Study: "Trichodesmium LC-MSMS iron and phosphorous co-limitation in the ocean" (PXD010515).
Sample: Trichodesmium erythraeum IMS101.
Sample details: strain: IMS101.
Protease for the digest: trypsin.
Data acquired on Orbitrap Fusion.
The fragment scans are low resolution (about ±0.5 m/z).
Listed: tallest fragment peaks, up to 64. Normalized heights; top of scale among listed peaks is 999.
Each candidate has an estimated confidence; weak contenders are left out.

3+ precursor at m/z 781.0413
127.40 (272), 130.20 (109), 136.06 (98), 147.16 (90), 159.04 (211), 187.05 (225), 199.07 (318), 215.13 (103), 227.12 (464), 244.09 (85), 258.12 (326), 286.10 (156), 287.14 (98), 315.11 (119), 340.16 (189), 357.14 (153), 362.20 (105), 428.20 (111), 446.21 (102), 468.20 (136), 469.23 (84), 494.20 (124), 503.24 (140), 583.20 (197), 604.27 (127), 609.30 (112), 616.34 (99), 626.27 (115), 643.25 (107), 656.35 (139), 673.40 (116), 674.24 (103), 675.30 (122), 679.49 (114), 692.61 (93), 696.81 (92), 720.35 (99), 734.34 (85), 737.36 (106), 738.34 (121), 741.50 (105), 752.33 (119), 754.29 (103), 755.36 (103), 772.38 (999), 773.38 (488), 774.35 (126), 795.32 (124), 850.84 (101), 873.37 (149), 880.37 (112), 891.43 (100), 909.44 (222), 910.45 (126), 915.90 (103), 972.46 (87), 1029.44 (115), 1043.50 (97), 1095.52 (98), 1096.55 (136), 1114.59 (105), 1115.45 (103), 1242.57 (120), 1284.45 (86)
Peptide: VWPELQDAC[+57.0215]FWHPALENTK (0.99)
PTMs: carbamidomethylation on C9 | Elemental formula: C108H153N27O30S | Precursor error: +1.0 ppm | Explained intensity: 38% | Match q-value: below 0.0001 | Species: Trichodesmium erythraeum | Order taken from the database: V1-W2, P3-E4, L5-Q6, A8-C9, L15-E16, N17-T18
Explained peaks: 147.16 = y1; 362.20 = y3; 604.27 = y5; 675.30 = y6; 772.38 = y7; 909.44 = y8; 1095.52 = y9; 1242.57 = y10; 737.36 = y12++; 795.32 = y13++; 915.90 = y15++; 286.10 = b2; 891.43 = y8-H2O; 494.20 = b4-H2O; 258.12 = a2; 159.04 = imm(W); 773.38 = y7 13C; 910.45 = y8 13C